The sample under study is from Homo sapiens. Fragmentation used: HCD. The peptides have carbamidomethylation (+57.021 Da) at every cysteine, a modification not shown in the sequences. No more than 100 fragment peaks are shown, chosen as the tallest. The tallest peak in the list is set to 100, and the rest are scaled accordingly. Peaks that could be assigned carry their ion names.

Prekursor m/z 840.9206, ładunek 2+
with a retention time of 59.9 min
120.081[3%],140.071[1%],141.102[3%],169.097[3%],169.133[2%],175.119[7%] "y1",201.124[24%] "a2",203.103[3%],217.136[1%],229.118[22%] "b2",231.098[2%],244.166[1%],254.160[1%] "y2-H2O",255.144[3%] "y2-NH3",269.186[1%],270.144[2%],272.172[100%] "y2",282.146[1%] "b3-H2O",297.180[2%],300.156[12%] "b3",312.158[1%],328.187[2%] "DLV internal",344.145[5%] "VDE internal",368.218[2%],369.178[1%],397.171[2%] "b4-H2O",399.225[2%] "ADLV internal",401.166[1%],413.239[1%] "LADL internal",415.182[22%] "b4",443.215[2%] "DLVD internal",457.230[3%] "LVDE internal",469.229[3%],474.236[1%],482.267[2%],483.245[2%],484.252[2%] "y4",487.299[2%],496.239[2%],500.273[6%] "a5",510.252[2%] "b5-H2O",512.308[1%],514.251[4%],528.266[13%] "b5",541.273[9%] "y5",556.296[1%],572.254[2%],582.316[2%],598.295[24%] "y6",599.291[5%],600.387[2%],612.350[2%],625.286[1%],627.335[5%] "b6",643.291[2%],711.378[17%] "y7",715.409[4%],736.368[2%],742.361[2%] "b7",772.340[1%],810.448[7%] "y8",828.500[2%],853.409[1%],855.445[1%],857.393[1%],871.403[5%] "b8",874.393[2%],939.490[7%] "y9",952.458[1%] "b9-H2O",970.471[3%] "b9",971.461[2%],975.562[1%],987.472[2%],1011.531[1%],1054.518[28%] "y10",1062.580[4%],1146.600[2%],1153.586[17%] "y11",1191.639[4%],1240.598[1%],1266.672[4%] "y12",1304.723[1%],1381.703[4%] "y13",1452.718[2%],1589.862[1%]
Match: DLADLVDEVIGGPDPR
Chance of being right: 99%
Mods: none
Calculated mass: 1679.8366 Da
Precursor mass error: -5.9 ppm
Intensity explained: 78%
Cleavages seen: 13 of 15
Protein match: Perilipin-5 (PLIN5, Q00G26)
Protein positions: 391-406
Neutral mass: 1679.827 Da
Order taken from the database: D1-L2, P13-D14